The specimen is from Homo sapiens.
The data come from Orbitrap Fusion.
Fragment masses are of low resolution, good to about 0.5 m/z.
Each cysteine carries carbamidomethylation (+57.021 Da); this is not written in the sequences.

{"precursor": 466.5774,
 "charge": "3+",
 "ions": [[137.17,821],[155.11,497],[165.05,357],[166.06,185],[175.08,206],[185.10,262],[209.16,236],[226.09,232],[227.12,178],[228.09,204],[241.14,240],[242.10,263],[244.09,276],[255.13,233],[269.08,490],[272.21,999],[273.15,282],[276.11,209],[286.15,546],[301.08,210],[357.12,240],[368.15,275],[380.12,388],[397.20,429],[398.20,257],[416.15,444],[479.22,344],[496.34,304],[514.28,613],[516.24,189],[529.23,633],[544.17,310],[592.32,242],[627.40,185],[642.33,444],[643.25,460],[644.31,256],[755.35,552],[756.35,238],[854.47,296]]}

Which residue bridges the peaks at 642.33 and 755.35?
Delta = 113.02; match: leucine or isoleucine (L/I) (residue mass 113.08).

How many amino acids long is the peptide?
Its length is 11 residues.

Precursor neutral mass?
Evaluating 3 × (m/z − 1.00728) gives 1396.710 Da.

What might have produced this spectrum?
FQMHVLLNEMK[Label:13C(6)15N(2)]
Certainty: very strong
Runners-up: none

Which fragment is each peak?
y1-H2O = 137.17, y1 = 155.11, b2 = 276.11, y2 = 286.15, y8^2+ = 496.34, a4 = 516.24, y4 = 529.23, b4 = 544.17, y5 = 642.33, b5 = 643.25, b5 M+1 = 644.31, y6 = 755.35, y7 = 854.47